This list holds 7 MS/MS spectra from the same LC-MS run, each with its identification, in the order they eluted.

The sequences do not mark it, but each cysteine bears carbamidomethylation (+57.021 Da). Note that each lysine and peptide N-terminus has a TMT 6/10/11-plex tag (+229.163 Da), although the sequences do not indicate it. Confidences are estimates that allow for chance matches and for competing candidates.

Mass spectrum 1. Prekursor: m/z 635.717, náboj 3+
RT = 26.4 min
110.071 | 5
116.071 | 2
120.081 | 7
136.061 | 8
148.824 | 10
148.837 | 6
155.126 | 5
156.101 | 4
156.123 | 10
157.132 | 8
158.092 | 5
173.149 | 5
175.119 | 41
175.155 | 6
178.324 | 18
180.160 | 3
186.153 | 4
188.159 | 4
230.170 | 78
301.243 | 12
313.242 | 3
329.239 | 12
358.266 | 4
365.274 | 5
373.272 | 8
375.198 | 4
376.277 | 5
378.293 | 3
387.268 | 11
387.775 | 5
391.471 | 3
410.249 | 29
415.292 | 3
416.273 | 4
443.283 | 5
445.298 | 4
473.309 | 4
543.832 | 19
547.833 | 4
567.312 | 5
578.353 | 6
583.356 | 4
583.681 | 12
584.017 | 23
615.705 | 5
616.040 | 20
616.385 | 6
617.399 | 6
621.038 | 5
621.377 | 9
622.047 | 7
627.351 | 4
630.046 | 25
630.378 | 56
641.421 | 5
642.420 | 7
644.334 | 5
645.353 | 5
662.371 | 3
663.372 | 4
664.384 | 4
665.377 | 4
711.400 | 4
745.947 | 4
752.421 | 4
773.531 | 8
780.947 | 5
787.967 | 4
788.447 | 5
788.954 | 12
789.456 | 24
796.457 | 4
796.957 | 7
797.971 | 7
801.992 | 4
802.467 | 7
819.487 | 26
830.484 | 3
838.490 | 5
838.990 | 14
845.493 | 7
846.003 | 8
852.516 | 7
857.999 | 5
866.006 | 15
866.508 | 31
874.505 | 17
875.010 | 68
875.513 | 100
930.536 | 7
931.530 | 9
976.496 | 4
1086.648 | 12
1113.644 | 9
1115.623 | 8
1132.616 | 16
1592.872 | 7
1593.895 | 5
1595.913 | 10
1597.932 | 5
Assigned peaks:
y1 +R: 175.119
y3 +AE: 375.198
y5 +SK: 819.487
y5++: 410.249
y8 +PTD: 1132.616
y10++ +SK: 788.954
b1 +V: 329.239
b2 +S: 416.273
b3 +K: 773.531
b3++: 387.268
b6 +PTD: 1086.648
b6++: 543.832
b10++: 866.006
y1-NH3: 158.092
y5-NH3: 802.467
a1: 301.243
precursor-NH3+++: 630.046
whole tag: 230.170
b10++ M+1: 866.508
Proposed sequence: VSKPTDSKAER, probability 98%

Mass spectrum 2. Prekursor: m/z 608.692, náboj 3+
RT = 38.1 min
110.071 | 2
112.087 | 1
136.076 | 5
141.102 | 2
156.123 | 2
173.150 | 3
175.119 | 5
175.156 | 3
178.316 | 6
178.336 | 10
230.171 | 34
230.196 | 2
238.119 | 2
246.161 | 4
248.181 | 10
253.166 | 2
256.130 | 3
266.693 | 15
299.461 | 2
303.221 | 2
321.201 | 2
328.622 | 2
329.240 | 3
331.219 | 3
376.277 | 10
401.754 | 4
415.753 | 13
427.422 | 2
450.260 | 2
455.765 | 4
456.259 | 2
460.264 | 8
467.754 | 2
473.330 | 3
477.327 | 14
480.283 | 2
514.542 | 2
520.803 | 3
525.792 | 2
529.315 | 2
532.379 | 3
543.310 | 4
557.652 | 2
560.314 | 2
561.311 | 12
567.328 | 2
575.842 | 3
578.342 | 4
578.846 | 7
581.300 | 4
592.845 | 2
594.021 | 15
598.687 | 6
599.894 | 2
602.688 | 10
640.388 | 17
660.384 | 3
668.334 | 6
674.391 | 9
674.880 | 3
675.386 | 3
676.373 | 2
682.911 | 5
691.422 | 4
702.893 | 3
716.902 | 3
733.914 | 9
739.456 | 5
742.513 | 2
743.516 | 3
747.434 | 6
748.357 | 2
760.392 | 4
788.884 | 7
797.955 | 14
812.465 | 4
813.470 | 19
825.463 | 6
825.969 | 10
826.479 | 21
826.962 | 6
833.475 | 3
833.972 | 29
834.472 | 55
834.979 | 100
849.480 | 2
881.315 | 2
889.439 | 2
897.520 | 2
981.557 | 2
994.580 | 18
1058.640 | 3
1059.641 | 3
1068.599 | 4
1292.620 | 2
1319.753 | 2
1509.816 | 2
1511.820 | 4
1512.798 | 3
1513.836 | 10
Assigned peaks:
y1 +K: 376.277
y2 +T: 477.327
y3 +Y: 640.388
y4 +V: 739.456
y5 +S: 826.479
y6 +A: 897.520
y7 +P: 994.580
y8++ +R: 575.842
y10++ +TI: 682.911
y11++ +E: 747.434
b1 +T: 331.219
b2 +E: 460.264
b3 +T: 561.311
b4 +I: 674.391
b5++ +R: 415.753
b8++ +PAS: 543.310
b9++ +V: 592.845
y8-NH3++: 567.328
b5-NH3: 813.470
b6-NH3++: 455.765
b7-NH3: 981.557
b8-NH3: 1068.599
a1: 303.221
precursor-H2O+++: 602.688
internal PAS-H2O: 238.119
internal PAS: 256.130
immonium R-NH3: 112.087
immonium Y: 136.076
whole tag: 230.171
Proposed sequence: TETIRPASVYTK, probability 99%

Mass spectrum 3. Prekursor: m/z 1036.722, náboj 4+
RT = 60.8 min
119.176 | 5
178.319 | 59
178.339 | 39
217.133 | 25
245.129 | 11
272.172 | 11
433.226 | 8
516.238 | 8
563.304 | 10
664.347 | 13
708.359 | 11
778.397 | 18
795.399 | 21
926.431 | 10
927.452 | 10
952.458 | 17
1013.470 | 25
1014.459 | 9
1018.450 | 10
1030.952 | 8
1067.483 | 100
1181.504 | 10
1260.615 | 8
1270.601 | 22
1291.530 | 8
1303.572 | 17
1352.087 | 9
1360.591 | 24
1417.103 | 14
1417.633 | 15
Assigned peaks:
y2 +PR: 272.172
y6: 708.359
y7 +S: 795.399
y8 +M: 926.431
y9 +S: 1013.470
y12 +SGL: 1270.601
y19++: 1030.952
y24++: 1303.572
y25++ +N: 1360.591
b3 +TMT: 563.304
b4 +T: 664.347
b5 +N: 778.397
b7 +SS: 952.458
b8 +D: 1067.483
y25-NH3++: 1352.087
internal PF-CO: 217.133
internal PF: 245.129
Proposed sequence: TMTTNSSDPFLNSGTYHSRDESTDSGLSMSSYSVPR, probability 90%

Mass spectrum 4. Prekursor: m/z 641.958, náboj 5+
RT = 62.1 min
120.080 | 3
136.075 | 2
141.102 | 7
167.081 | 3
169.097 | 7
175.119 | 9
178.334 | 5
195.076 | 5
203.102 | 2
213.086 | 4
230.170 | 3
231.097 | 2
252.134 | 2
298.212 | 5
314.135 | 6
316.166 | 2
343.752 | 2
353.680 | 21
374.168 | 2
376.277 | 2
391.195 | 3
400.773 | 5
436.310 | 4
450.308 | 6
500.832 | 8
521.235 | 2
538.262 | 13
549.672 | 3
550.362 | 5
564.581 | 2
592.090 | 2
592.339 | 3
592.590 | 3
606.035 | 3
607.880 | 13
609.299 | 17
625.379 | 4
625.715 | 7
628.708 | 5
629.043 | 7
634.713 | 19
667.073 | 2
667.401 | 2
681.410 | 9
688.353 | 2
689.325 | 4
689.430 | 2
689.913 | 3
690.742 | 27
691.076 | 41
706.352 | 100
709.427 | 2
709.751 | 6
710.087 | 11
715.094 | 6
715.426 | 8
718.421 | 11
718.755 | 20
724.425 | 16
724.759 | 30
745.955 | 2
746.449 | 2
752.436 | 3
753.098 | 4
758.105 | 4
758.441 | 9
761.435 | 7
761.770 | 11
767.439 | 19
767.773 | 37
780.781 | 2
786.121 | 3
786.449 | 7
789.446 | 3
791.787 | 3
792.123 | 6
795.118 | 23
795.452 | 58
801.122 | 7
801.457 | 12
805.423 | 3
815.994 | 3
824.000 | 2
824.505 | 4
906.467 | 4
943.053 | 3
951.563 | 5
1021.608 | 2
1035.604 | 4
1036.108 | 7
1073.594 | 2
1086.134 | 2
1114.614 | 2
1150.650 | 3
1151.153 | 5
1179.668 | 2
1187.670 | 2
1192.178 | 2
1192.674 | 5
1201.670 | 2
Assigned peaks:
y1 +R: 175.119
y3 +SE: 391.195
y4 +F: 538.262
y5 +A: 609.299
y6 +P: 706.352
y6++: 353.680
y7 +V: 805.423
y8 +T: 906.467
b2++ +KV: 343.752
b3++ +N: 400.773
b4++ +V: 450.308
b5++ +T: 500.832
b6++ +V: 550.362
b7++ +D: 607.880
b9++ +YI: 745.955
b10++ +R: 824.000
b10+++: 549.672
b13++ +PAS: 951.563
b13+++: 634.713
b15++ +PA: 1035.604
b15+++: 690.742
b16++ +T: 1086.134
b16+++: 724.425
b17++ +E: 1150.650
b17+++: 767.439
b18+++ +T: 801.122
y3-NH3: 374.168
y4-NH3: 521.235
y6-NH3: 689.325
b13-NH3++: 943.053
b18-H2O++: 1192.178
b18-NH3++: 1192.674
internal PA-CO: 141.102
internal PA: 169.097
internal TE-CO: 203.102
internal TE-H2O: 213.086
internal TE: 231.097
internal PAF: 316.166
immonium F: 120.080
immonium Y: 136.075
whole tag: 230.170
b15+++ M+1: 691.076
b16+++ M+1: 724.759
b17+++ M+1: 767.773
b18+++ M+1: 801.457
b10++ M+1: 824.505
b15++ M+1: 1036.108
b17++ M+1: 1151.153
Proposed sequence: KVNVTVDYIRPASPATETVPAFSER, probability 99%

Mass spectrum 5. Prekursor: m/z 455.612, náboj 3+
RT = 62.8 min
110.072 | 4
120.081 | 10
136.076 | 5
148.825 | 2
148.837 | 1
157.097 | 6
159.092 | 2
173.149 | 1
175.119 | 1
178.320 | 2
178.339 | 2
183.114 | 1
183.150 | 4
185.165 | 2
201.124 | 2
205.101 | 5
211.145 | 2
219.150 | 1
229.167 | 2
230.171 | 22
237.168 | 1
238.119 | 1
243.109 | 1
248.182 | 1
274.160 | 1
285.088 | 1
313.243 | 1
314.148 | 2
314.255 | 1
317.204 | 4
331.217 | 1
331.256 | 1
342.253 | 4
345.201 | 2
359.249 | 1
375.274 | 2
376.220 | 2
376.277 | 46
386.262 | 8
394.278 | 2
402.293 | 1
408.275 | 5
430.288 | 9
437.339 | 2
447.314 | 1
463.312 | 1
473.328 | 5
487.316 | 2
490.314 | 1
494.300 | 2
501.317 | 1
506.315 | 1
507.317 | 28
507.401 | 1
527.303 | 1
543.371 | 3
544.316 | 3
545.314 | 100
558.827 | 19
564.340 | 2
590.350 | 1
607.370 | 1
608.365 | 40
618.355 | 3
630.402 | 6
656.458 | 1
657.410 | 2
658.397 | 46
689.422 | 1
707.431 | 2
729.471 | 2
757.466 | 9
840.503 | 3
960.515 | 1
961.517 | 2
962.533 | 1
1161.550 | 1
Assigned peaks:
y1 +K: 376.277
y2 +M: 507.317
y3 +T: 608.365
y4 +V: 707.431
b1 +S: 317.204
b2 +L: 430.288
b3 +D: 545.314
b4 +L: 658.397
b5 +V: 757.466
y1-NH3: 359.249
y3-H2O: 590.350
y4-H2O: 689.422
b3-H2O: 527.303
b6-H2O: 840.503
a2: 402.293
a4: 630.402
a5: 729.471
internal VT-H2O: 183.114
internal VT: 201.124
whole tag: 230.171
Proposed sequence: SLDLVTMK, probability 99%

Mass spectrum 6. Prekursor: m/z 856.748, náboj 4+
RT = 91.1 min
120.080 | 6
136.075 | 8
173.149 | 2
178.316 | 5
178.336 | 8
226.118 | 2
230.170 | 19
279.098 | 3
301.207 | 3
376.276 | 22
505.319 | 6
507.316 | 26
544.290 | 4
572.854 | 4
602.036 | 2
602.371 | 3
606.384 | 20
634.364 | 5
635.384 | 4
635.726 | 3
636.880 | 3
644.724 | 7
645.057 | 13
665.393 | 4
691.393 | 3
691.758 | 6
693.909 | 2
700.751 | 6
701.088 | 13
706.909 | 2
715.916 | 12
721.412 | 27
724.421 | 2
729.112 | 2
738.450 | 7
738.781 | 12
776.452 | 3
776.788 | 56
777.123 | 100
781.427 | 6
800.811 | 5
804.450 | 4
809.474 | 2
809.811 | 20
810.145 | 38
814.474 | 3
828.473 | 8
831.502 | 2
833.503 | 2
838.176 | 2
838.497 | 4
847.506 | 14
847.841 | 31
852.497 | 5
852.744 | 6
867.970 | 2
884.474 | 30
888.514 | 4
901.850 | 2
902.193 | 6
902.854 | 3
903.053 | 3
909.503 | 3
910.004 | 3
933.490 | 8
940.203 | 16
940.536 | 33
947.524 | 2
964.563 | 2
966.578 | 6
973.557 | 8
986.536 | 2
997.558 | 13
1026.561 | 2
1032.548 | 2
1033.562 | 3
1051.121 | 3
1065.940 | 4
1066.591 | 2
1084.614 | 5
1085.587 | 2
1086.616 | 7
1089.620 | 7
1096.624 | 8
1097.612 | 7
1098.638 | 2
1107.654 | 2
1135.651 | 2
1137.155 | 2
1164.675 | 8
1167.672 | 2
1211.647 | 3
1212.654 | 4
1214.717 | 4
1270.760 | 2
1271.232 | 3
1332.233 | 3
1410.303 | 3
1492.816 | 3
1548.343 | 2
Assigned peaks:
y1 +K: 376.276
y2 +M: 507.316
y3 +V: 606.384
y4 +D: 721.412
y5 +Y: 884.474
y6 +L: 997.558
y7 +V: 1096.624
y8 +D: 1211.647
y11 +PAL: 1492.816
b1 +A: 301.207
b3 +NE: 544.290
b5 +FL: 804.450
b6 +E: 933.490
b7 +V: 1032.548
b10+++ +GKK: 602.036
b11++ +Q: 966.578
b11+++: 644.724
b13+++ +PA: 700.751
b14+++ +L: 738.450
b15++ +D: 1164.675
b15+++: 776.788
b16+++ +V: 809.811
b17++ +L: 1270.760
b17+++: 847.506
b19+++ +YD: 940.203
a5: 776.452
precursor-NH3++++: 852.497
internal QP: 226.118
internal YD: 279.098
immonium F: 120.080
immonium Y: 136.075
whole tag: 230.170
b10+++ M+1: 602.371
b11+++ M+1: 645.057
b13+++ M+1: 701.088
b14+++ M+1: 738.781
b15+++ M+1: 777.123
b16+++ M+1: 810.145
b17+++ M+1: 847.841
precursor-NH3++++ M+1: 852.744
b19+++ M+1: 940.536
y8 M+1: 1212.654
Proposed sequence: ANEFLEVGKKQPALDVLYDVMK, probability 99%

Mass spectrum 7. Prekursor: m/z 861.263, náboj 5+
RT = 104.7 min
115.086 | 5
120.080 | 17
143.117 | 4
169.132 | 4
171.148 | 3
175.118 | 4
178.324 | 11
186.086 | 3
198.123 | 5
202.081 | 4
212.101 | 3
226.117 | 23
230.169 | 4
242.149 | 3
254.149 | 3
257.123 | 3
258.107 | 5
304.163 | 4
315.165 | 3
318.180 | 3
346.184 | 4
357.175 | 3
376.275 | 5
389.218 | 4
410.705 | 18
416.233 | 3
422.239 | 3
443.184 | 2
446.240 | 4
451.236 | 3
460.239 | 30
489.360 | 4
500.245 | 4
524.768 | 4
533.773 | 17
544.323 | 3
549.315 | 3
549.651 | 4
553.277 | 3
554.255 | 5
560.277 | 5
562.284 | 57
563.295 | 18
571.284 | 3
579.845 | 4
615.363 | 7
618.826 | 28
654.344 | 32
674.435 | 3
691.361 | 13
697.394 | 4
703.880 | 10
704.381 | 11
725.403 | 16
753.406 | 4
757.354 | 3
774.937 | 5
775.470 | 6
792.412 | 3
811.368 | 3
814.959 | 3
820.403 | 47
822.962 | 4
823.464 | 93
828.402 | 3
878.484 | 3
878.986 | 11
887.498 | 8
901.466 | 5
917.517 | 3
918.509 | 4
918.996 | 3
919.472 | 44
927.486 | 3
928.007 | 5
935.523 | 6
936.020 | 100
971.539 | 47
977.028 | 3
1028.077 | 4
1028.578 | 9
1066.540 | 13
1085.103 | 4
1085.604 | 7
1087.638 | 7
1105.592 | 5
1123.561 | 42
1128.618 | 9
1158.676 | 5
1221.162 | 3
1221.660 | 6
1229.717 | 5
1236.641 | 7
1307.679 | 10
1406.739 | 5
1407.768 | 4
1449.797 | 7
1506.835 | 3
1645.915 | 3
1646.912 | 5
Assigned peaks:
y1 +R: 175.118
y2 +E: 304.163
y5 +GAQ: 560.277
y8 +GLK: 1087.638
y8++: 544.323
y9 +A: 1158.676
y9++: 579.845
y10 +A: 1229.717
y10++: 615.363
y12 +GY: 1449.797
y12++: 725.403
y13++ +V: 774.937
y14 +P: 1645.915
y14++: 823.464
y14+++: 549.315
y15++ +Q: 887.498
y16++ +P: 936.020
y17++ +A: 971.539
y18++ +I: 1028.077
y19++ +N: 1085.103
y20++ +S: 1128.618
y22++ +GQ: 1221.162
b2 +DA: 416.233
b3 +F: 563.295
b4 +Q: 691.361
b5 +E: 820.403
b6 +V: 919.472
b7 +F: 1066.540
b8 +G: 1123.561
b9 +L: 1236.641
b10 +A: 1307.679
b11 +V: 1406.739
y14-NH3++: 814.959
y15-H2O++: 878.484
y15-NH3++: 878.986
b6-H2O: 901.466
a5: 792.412
internal GQ: 186.086
internal PQ-CO: 198.123
internal SN: 202.081
internal PQ: 226.117
internal GLA: 242.149
internal PVG: 254.149
internal AGQ: 257.123
internal QE: 258.107
internal SNI: 315.165
internal FGL: 318.180
internal QEV: 357.175
internal FGLA: 389.218
internal PQPV: 422.239
immonium F: 120.080
whole tag: 230.169
y14+++ M+1: 549.651
y18++ M+1: 1028.578
y19++ M+1: 1085.604
y22++ M+1: 1221.660
y14 M+1: 1646.912
Proposed sequence: DAFQEVFGLAVVVGEAGQSNIAPQPVGYAAGLKGAQER, probability 99%

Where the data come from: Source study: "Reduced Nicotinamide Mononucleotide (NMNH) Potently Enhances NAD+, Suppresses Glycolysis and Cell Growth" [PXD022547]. The sample is from Homo sapiens. The sample: material: cultured cells. The digesting enzyme was trypsin. Fragment spectra were generated by HCD and measured on Orbitrap Fusion Lumos.